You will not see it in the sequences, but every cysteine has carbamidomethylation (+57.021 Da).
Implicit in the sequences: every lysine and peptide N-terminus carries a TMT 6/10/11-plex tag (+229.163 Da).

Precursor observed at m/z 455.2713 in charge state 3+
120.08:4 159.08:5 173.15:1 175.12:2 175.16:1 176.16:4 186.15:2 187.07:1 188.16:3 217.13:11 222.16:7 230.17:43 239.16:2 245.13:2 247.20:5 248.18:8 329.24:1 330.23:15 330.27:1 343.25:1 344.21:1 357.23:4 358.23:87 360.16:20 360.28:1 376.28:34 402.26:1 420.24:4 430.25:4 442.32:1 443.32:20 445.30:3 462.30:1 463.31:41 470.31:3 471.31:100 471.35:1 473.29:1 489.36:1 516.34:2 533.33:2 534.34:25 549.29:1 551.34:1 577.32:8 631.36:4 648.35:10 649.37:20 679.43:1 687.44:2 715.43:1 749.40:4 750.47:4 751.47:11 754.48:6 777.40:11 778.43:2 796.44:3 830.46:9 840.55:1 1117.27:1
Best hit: QIPFDASK
Est. probability: 0.99
Modifications: only the fixed ones; Calculated mass: 1362.7913 Da; Precursor error: +0.6 ppm; Backbone bonds with an ion: 7 of 7; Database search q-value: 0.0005; Species: Homo sapiens; Order taken from the database: none
Fragment assignments: {"120.08": "immonium F", "159.08": "internal AS", "187.07": "internal DA", "217.13": "internal PF-CO", "230.17": "tag ion", "245.13": "internal PF", "330.23": "a1+", "358.23": "b1+", "360.16": "internal PFD", "376.28": "y1+", "443.32": "a2+", "445.30": "y2-H2O+", "463.31": "y2+", "471.31": "b2+", "516.34": "y3-H2O+", "534.34": "y3+", "551.34": "b3-NH3+", "631.36": "y4-H2O+", "649.37": "y4+", "687.44": "a4+", "715.43": "b4+", "778.43": "y5-H2O+", "796.44": "y5+", "830.46": "b5+"}

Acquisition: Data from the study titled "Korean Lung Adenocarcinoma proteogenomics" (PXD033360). Sample source (organism): Homo sapiens. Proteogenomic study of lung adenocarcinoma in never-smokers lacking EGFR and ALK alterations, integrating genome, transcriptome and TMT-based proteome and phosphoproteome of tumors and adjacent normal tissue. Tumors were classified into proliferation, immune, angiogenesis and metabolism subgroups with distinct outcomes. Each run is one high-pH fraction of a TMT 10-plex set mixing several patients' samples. Sample conditions: material: lung tissue; clinical group: never-smoker lung adenocarcinoma without EGFR or ALK alteration; extract: tryptic peptides, high-pH reversed-phase fraction, global proteome; fraction: 6. Protein digestion was performed with trypsin. Instrument: Q Exactive; fragmentation: HCD.